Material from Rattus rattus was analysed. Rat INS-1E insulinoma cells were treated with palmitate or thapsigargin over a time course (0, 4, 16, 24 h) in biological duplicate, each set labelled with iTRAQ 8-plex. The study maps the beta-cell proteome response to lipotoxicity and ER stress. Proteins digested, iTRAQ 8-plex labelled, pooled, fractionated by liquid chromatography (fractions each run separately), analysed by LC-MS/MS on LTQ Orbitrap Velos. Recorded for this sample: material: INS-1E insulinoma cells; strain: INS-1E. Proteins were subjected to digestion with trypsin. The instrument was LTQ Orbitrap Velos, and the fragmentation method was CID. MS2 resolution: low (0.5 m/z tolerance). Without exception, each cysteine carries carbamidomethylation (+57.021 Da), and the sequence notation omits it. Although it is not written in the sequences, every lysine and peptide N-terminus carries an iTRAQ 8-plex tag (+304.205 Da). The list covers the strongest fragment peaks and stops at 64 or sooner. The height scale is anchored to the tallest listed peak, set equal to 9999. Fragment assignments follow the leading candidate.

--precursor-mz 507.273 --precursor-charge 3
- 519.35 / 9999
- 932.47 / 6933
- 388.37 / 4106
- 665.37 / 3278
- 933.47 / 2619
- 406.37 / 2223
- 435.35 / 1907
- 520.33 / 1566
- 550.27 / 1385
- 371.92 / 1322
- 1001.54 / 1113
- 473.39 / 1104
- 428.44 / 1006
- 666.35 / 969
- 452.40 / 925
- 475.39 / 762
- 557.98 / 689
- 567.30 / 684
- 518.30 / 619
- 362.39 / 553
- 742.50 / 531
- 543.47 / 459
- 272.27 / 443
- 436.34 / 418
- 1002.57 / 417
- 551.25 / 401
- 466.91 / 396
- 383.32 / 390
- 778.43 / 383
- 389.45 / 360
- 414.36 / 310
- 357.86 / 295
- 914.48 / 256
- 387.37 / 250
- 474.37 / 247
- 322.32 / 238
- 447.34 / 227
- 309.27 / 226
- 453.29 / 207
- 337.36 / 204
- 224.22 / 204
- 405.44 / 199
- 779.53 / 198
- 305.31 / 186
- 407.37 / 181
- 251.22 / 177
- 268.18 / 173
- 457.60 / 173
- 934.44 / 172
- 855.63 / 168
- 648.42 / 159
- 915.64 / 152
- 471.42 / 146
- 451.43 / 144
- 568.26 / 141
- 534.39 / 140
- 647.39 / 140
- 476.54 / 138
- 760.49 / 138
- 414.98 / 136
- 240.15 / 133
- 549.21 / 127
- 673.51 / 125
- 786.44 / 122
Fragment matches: 272.27 = y2 +PR; 435.35 = y3 +Y; 550.27 = y4 +D; 665.37 = y5 +D; 778.43 = y6 +L; 1001.54 = y9 +PS(-h2o)G; 557.98 = y10²⁺ +L; 406.37 = b1 +T; 519.35 = b2 +L; 742.50 = b5 +PS(-h2o)G; 371.92 = b5²⁺; 855.63 = b6 +L; 428.44 = b6²⁺; 543.47 = b8²⁺ +DD; 407.37 = b1 13C; 436.34 = y3 13C; 520.33 = b2 13C; 551.25 = y4 13C; 666.35 = y5 13C; 779.53 = y6 13C; 1002.57 = y9 13C
Sequence: TLPS(-h2o)GLDDYPR, 0.85
Mods: dehydration on S4
Chemical formula: C61[13C]7H106N17[15N]O21
Calculated mass: 1518.7985 Da
Explained intensity: 54%
Backbone bonds with an ion: 7 of 10
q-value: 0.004
Residues the ladder does not order: P3-G5, P10-R11